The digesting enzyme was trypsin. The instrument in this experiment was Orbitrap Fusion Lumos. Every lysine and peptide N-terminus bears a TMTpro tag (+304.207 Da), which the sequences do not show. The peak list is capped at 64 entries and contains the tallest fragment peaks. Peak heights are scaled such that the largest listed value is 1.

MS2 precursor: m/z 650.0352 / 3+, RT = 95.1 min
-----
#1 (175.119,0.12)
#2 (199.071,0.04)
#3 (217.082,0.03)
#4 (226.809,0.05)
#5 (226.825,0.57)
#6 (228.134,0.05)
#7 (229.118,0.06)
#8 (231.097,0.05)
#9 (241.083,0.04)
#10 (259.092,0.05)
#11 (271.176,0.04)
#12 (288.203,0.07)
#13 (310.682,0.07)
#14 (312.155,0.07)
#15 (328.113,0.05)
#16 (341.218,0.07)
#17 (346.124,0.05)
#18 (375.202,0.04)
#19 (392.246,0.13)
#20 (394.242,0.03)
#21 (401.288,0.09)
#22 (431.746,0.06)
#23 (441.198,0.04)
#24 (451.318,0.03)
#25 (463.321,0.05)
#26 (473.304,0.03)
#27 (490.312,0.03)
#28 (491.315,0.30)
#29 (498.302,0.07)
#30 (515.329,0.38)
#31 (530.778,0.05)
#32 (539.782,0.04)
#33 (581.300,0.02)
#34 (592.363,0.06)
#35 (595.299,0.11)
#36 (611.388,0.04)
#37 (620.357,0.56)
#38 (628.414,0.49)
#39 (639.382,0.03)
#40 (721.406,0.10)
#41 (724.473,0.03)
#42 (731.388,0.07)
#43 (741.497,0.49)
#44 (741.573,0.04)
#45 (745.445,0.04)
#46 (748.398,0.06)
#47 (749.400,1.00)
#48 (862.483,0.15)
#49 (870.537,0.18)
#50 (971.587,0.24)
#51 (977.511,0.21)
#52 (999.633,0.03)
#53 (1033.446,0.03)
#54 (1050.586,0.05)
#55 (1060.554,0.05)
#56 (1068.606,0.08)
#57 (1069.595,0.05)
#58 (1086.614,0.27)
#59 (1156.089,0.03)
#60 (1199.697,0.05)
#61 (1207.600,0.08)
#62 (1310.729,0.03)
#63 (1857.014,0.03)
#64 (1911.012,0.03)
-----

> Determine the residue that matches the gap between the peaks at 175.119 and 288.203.
The distance between the peaks is 113.084, which fits the residue mass of leucine or isoleucine (L/I), 113.084.

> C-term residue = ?
R, arginine.

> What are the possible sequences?
SVEELN[+0.9840]TELLNLLR
ID confidence: confident, 99%
Could also be: n/a

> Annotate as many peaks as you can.
749.400 is b(4); 620.357 is b(3); 741.497 is y(6); 628.414 is y(5); 515.329 is y(4); 491.315 is b(2); 1086.614 is y(9); 971.587 is y(8); 977.511 is b(6); 870.537 is y(7); 862.483 is b(5); 392.246 is b(1); 175.119 is y(1); 721.406 is a(4); 401.288 is y(3); 1068.606 is y(9)-H2O; 1207.600 is b(8); 731.388 is b(4)-H2O; 498.302 is y(4)-NH3; 341.218 is internal LLN; 288.203 is y(2); 229.118 is internal VE; 592.363 is a(3); 1069.595 is y(9)-NH3; 1060.554 is b(7)-H2O; 328.113 is internal N[+0.9840]TE-H2O; 231.097 is internal TE; 228.134 is internal LN; 346.124 is internal N[+0.9840]TE; 463.321 is a(2); 259.092 is internal EE; 1199.697 is y(10); 199.071 is internal N[+0.9840]T-H2O; 241.083 is internal EE-H2O; 271.176 is y(2)-NH3; 611.388 is y(5)-NH3; 217.082 is internal N[+0.9840]T; 473.304 is b(2)-H2O; 724.473 is y(6)-NH3; 1310.729 is y(11)-H2O

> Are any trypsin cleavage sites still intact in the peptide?
No site was missed.

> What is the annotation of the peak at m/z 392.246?
You are looking at b(1) at m/z 392.246, which corresponds to the first residue (S), charge 1+.

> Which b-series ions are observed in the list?
b1, b2, b3, b4, b5, b6 and b8.

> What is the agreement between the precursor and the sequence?
The error is -0.6 ppm relative to the theoretical m/z of 650.0356.